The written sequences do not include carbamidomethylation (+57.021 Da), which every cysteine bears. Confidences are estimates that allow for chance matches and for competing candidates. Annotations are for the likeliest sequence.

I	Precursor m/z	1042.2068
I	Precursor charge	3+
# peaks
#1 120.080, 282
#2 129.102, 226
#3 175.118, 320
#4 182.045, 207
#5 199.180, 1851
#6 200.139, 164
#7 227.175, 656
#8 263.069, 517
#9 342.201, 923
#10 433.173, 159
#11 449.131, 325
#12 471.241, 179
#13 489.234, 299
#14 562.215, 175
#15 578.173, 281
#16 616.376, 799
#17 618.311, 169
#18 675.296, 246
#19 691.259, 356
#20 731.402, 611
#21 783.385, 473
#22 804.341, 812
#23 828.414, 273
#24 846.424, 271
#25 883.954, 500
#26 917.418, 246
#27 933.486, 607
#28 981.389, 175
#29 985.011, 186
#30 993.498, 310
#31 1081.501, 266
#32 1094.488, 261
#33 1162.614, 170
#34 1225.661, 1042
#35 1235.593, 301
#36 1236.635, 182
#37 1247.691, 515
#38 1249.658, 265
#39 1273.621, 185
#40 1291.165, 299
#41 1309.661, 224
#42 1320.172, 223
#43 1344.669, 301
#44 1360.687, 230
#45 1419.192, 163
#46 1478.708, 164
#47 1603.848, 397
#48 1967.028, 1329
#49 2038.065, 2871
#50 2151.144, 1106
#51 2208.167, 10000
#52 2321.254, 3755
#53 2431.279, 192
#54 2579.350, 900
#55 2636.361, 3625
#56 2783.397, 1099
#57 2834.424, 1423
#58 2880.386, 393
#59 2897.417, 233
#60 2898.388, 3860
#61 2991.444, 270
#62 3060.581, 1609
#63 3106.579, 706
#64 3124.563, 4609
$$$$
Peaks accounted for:
imm(F) 120.080
y1 175.118
a2 199.180
b2 227.175
DM[Oxidation] internal 263.069
b3 342.201
IDM[Oxidation]G internal 433.173
DM[Oxidation]GE internal 449.131
b4 489.234
y6 616.376
b6 675.296
y7 731.402
b7 804.341
y8-18 828.414
y8 846.424
y15^2 883.954
b8 917.418
y16^2 933.486
y9 993.498
y22^2 1225.661
y11 1235.593
y14 1603.848
y17 1967.028
y18 2038.065
y19 2151.144
y20 2208.167
y21 2321.254
y23 2579.350
y24 2636.361
y25 2783.397
y26-64 2834.424
y26-18 2880.386
Candidate: LIDM[Oxidation]GEEIGLATVYRVLNQFDDAGIVTR
Match probability: 0.99
Elemental formula: C137H222N36O45S
Monoisotopic mass: 3123.5911 Da
Share of listed intensity explained: 69%
Cleavages seen: 19 of 27
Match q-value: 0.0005
Protein: Ferric uptake regulation protein (fur, P0A9B1)
Protein positions: 43-70

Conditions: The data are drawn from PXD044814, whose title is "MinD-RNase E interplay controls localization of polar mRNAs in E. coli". The specimen is from Escherichia coli. Enzyme: trypsin. Measured on Q Exactive Plus. The peak lists were processed by MaxQuant, which moves fragments of known charge to their 1+ m/z.